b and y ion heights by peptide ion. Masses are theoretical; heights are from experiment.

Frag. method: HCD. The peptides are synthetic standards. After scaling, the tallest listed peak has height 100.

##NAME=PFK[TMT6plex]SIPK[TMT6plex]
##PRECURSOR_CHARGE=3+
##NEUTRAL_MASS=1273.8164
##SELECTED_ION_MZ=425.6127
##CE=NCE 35
       MZ intensity Annotation
-----------------------------
  237.168         5      y2++
  245.128         9        b2
  301.697        26      b3++
  345.213        14      b4++
  376.276        18        y1
  473.328       100        y2
  515.855         6      y5++
  586.413         1        y3
  589.389         4      y6++
  602.386         4        b3
  673.445         1        y4
  689.418         3        b4

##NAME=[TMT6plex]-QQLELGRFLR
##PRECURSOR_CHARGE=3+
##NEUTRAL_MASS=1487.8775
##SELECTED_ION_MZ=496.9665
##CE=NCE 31
       MZ intensity Annotation
-----------------------------
  120.081         7     Imm-F
  175.119        56        y1
  288.203         3        y2
  296.190         2      y4++
  324.701         4      y5++
  358.229        15        b1
  381.243       100      y6++
  435.271        12        y3
  445.764         3      y7++
  486.287        55        b2
  502.306         3      y8++
  527.814        18      b7++
  566.335        12      y9++
  599.371        29        b3
  601.348        21      b8++
  648.394         2        y5
  657.890        44      b9++
  728.414        70        b4
  761.478         3        y6
  841.498         2        b5
  890.521         2        y7
  898.520         2        b6
 1131.663         1        y9

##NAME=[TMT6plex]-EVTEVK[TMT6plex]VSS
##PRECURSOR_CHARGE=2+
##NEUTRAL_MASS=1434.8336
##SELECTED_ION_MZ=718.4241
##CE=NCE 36
       MZ intensity Annotation
-----------------------------
  359.213        98        b1
  458.281        50        b2
  559.329        35        b3
  572.853        92      b6++
  622.387        44      b7++
  649.408        45        y4
  665.903        33      b8++
  688.371       100        b4
  748.477        36        y5
  787.440        64        b5
  877.519        21        y6
  978.567        43        y7
 1077.635        37        y8

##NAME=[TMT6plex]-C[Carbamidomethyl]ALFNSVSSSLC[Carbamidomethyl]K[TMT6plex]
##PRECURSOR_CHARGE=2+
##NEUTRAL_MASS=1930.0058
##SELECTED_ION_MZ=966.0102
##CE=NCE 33
       MZ intensity Annotation
-----------------------------
  376.276        73        y1
  390.201        86        b1
  461.238        96        b2
  536.306        52        y2
  574.322       100        b3
  649.390        21        y3
  721.390        46        b4
  736.422        25        y4
  823.455        26        y5
  835.433        33        b5
  910.487        67        y6
  922.465        31        b6
 1009.555        19        y7
 1021.534        22        b7
 1096.587        20        y8
 1108.566        11        b8
 1195.598         7        b9
 1210.630        24        y9
 1282.630         5       b10
 1357.698        19       y10
 1395.714         4       b11
 1470.782         8       y11
 1541.819         6       y12
 1555.745         3       b12

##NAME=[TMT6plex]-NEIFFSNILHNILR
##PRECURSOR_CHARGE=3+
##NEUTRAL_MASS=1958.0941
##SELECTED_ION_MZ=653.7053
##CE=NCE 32
       MZ intensity Annotation
-----------------------------
  175.119        17        y1
  288.203         5        y2
  326.698        35      y5++
  344.213         3        b1
  383.240        19      y6++
  401.287         6        y3
  439.782         6      y7++
  473.256        21        b2
  496.804         5      y8++
  515.330        39        y4
  540.320        12      y9++
  586.340        53        b3
  613.854         5     y10++
  652.389       100        y5
  687.388         3     y11++
  722.893         8     b10++
  733.408        85        b4
  743.930         1     y12++
  765.473        87        y6
  779.914        11     b11++
  836.456         6     b12++
  878.557        15        y7
  880.477        25        b5
  892.998         3     b13++
  967.509        17        b6
  992.600        16        y8
 1079.632        18        y9
 1081.552        52        b7
 1194.636        15        b8
 1226.700         6       y10
 1307.720        11        b9
 1373.769         2       y11

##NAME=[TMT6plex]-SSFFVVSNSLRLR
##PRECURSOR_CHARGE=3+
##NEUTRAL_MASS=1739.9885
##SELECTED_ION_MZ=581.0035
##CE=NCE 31
       MZ intensity Annotation
-----------------------------
  175.119        90        y1
  279.198         6      y4++
  288.203        14        y2
  317.202         5        b1
  322.714        16      y5++
  379.735         8      y6++
  404.234         9        b2
  423.251        17      y7++
  444.304         4        y3
  472.785        17      y8++
  522.320         8      y9++
  551.303        60        b3
  557.388         5        y4
  595.854         8     y10++
  644.420         7        y5
  669.388         7     y11++
  698.371       100        b4
  712.904         9     y12++
  727.404        48     b11++
  758.463         9        y6
  783.946        41     b12++
  797.440        85        b5
  845.495        23        y7
  896.508        15        b6
  944.564         7        y8

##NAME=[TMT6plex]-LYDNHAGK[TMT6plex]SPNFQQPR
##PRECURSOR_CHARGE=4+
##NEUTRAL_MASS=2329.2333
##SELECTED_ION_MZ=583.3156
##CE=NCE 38
       MZ intensity Annotation
-----------------------------
  175.119        30        y1
  272.172        19        y2
  343.254        31        b1
  400.230         8        y3
  436.727         8      b5++
  506.318        17        b2
  528.289         8        y4
  621.345       100        b3
  665.875         3      y9++
  675.357        11        y5
  679.385         3      b8++
  694.386        23     y10++
  719.381         4    b15+++
  729.904        24     y11++
  735.387        73        b4
  789.400         8        y6
  872.446         2        b5
  886.453        21        y7
  943.484         3        b6
  973.485        12        y8